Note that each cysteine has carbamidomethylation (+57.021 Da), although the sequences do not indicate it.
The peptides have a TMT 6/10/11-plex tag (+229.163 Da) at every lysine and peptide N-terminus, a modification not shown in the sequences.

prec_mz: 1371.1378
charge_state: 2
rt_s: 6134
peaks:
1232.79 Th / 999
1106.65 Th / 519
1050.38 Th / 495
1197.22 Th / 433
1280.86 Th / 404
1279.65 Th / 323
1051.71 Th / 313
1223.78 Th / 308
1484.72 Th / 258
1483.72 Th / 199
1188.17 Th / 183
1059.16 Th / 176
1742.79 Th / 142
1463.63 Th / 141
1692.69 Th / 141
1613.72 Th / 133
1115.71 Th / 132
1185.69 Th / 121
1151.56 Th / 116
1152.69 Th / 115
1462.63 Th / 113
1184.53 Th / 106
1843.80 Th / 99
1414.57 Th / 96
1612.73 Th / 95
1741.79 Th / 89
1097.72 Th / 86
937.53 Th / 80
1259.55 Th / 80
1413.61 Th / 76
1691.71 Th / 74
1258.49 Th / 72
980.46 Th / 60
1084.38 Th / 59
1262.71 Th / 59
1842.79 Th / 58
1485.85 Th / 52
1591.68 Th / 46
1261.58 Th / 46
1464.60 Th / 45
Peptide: AYSQEEITQGFEETGDTLYAPY, probability 0.90
Mods: only the fixed ones | Elemental formula: C120[13C]4H178N25[15N]O44 | Theoretical neutral mass: 2740.2595 Da | Cleavages seen: 8 of 21 | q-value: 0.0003 | Source protein: Retinoic acid-induced protein 3 (GPRC5A, Q8NFJ5) | Location: 299-320 | Specificity: one end was not made by the enzyme | Order not fixed by the main ion series: A1-E6, G10-F11, G15-Y22
Peak assignments:
  937.53 b6
  1050.38 b7
  1151.56 b8
  1258.49 y11
  1261.58 b9-H2O
  1262.71 b9-NH3
  1279.65 b9
  1462.63 y13
  1483.72 b11
  1612.73 b12
  1691.71 y15
  1741.79 b13
  1842.79 b14

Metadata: Taxon: Homo sapiens. BALF supernatant filtered, concentrated, albumin/IgG depleted, acetone precipitated, FASP trypsin digestion, TMT 10-plex labelling, pooled, C18 StageTip high-pH fractionation (10 fractions); nanoLC C18, Orbitrap Fusion Lumos, positive DDA SPS-MS3. The peptides come from proteins digested with trypsin. Instrument: Orbitrap Fusion Lumos (fragmentation by CID). MS2 resolution: low (0.5 m/z tolerance).